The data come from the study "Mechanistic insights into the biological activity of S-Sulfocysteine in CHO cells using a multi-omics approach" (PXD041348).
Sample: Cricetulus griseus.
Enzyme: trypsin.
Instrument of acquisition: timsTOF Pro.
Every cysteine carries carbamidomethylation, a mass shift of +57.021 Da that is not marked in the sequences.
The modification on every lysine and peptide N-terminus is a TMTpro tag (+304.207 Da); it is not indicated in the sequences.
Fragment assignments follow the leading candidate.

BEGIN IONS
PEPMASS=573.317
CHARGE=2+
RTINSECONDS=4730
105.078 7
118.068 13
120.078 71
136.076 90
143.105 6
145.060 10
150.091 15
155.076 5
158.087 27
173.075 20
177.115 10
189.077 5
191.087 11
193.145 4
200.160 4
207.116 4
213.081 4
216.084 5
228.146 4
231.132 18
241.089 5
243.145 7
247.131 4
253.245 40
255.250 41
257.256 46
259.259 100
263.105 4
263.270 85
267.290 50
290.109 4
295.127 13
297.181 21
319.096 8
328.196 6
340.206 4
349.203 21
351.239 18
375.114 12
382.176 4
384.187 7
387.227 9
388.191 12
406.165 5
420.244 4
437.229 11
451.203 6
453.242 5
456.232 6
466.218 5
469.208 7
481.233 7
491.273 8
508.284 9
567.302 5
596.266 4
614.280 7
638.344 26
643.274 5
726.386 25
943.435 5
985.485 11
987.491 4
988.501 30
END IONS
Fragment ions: 508.284 -> y(4), 726.386 -> y(6), 420.244 -> b(1), 567.302 -> b(2), 638.344 -> b(3), 228.146 -> y(2)-H2O, 328.196 -> y(3)-NH3, 382.176 -> FAY internal, 120.078 -> imm F, 136.076 -> imm Y
ID: DFAYVAR
Confidence: moderate
Neutral mass: 1144.619 Da